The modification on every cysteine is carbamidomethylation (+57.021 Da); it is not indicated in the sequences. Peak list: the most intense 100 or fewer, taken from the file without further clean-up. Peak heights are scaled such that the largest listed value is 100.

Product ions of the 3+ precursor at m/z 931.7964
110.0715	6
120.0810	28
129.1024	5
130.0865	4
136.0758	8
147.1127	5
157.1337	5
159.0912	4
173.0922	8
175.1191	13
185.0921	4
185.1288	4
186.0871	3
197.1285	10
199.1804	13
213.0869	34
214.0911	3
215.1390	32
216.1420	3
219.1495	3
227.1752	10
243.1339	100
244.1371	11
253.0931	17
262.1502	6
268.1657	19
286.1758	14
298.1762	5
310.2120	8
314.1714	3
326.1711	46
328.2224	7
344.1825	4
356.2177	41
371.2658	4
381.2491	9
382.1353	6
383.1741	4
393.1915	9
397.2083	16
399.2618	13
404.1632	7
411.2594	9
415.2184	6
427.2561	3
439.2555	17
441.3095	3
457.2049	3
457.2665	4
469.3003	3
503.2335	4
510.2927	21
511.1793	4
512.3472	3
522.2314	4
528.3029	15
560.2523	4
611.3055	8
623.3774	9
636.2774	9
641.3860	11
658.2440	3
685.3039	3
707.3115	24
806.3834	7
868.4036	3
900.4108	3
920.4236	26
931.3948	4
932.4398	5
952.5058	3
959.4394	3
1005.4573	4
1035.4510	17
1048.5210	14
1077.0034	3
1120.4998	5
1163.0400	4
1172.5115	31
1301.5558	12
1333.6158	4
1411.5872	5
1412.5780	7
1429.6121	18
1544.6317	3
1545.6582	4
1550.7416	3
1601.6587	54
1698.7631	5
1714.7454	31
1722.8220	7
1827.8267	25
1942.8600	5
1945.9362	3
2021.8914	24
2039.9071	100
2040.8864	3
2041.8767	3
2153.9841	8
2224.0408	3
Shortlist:
- LEIITAIPDIIGDQEHDNVANEMSR [99%]
Modified residues: none
Chemical formula: C118H193N33O43S
Precursor error: +0.8 ppm
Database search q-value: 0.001
Residues whose order the peaks leave open: L1-E2
Assignments:
110.0715	immonium H
157.1337	internal-AI-CO
173.0922	internal-TA
175.1191	y1
185.0921	internal-PD-CO
185.1288	internal-AI
186.0871	internal-AN
199.1804	internal-II-CO
213.0869	internal-PD
214.0911	internal-PD isotope
215.1390	a2
216.1420	a2 isotope
227.1752	internal-II
243.1339	b2
244.1371	b2 isotope
253.0931	internal-HD
262.1502	y2
268.1657	internal-ITA-H2O
286.1758	internal-ITA
326.1711	internal-IPD
328.2224	a3
356.2177	b3
382.1353	internal-EHD
393.1915	y3
397.2083	internal-AIPD
399.2618	internal-IITA
439.2555	internal-IPDI
441.3095	a4
457.2665	internal-EIIT
469.3003	b4
522.2314	y4
611.3055	internal-PDIIGD
623.3774	b6-H2O
636.2774	y5
641.3860	b6
707.3115	y6
806.3834	y7
920.4236	y8
1035.4510	y9
1077.0034	y19++
1163.0400	y21++
1172.5115	y10
1301.5558	y11
1412.5780	y12-NH3
1429.6121	y12
1544.6317	y13
1601.6587	y14
1714.7454	y15
1827.8267	y16
1942.8600	y17
2021.8914	y18-H2O
2039.9071	y18
2224.0408	y20

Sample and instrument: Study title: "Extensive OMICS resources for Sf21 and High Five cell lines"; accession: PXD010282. Species listed for the study: Spodoptera frugiperda and Trichoplusia ni. Recorded for this sample: strain: Sf21; material: cells; extract: tryptic peptides, high pH reversed-phase prefractionated; method: MaxQuant Andromeda peak list, HCD FTMS. Protease used: trypsin. These are deconvoluted peaks, so an ion of higher charge, the precursor included, can appear at its 1+ m/z.